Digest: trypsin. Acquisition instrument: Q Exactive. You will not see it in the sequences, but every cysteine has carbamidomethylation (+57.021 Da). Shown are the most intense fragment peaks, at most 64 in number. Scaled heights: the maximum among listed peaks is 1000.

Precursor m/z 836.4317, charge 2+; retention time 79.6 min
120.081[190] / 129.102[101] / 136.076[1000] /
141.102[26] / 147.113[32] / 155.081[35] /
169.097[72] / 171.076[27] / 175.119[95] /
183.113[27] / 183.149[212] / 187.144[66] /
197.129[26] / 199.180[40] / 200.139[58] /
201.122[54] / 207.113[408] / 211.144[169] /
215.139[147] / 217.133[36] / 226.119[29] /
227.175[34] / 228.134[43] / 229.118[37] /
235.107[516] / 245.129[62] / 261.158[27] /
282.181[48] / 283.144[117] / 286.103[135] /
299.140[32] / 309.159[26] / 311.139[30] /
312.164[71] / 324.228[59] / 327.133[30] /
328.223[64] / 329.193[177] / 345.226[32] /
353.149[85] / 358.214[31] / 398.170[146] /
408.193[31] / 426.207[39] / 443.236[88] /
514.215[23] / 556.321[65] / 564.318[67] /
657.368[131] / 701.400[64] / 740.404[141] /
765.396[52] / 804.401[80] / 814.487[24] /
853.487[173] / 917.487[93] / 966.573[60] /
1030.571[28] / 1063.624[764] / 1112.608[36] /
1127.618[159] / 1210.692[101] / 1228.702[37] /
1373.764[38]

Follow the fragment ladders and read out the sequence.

At charge 2+, a precursor m/z of 836.4317 gives a neutral mass of 1670.849 Da.

Reading the y ions from the C-terminus, with water plus a proton (19.018) as the start:
y1 175.119: +156.101 = R
y3 329.193: +154.074 = maybe G + P; order not shown
y4 443.236: +114.043 = N
y5 556.321: +113.085 = L/I
y6 657.368: +101.047 = T
y7 804.401: +147.033 = M(+15.99)
y8 917.487: +113.086 = L/I
y9 1030.571: +113.084 = L/I
y10 1127.618: +97.047 = P
From: last y ion; to: whole peptide (MH+); difference: 544.24 = residues left unassigned

From a start of one proton (1.007), the b ions read from the N-terminal end:
b2 235.107: +234.100 = maybe A + Y, or F + S, or H + P; order not shown
b3 398.170: +163.063 = Y

Joining the ladders at b 398.170 and y 1127.618: 147.08 = F

What the steps support is <gap 234.100>YFPLLM(ox)TLN<gap 154.074>R; they leave the rest open. Any L could be I.

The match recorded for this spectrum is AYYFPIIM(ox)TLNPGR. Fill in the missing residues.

234.100 = AY (calculated 234.100)
154.074 = PG (calculated 154.074)
Whole peptide: calculated 1670.849 Da, measured 1670.849.

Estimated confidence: almost certain, 99%
Annotation:
mz,ion
136.08,imm(Y)
1063.62,y_10-CH4SO
235.11,b_2
207.11,a_2
183.15,PI-CO internal
120.08,imm(F)
329.19,y_3
853.49,y_8-CH4SO
211.14,PI internal
1127.62,y_10
215.14,TL internal
398.17,b_3
740.40,y_7-CH4SO
657.37,y_6
283.14,YF-CO internal
1210.69,y_11-CH4SO
175.12,y_1
917.49,y_8
443.24,y_4
804.40,y_7
312.16,y_3-NH3
564.32,y_10++
187.14,TL-CO internal
556.32,y_5
245.13,FP internal
966.57,y_9-CH4SO
324.23,PII internal
200.14,LN-CO internal
228.13,LN internal
199.18,II-CO internal
426.21,y_4-NH3
1373.76,y_12-CH4SO
217.13,FP-CO internal
155.08,PG internal
227.18,II internal
299.14,YY-CO internal
358.21,FPI internal
408.19,YFP internal
327.13,YY internal
311.14,YF internal
1030.57,y_9
197.13,TL-H2O internal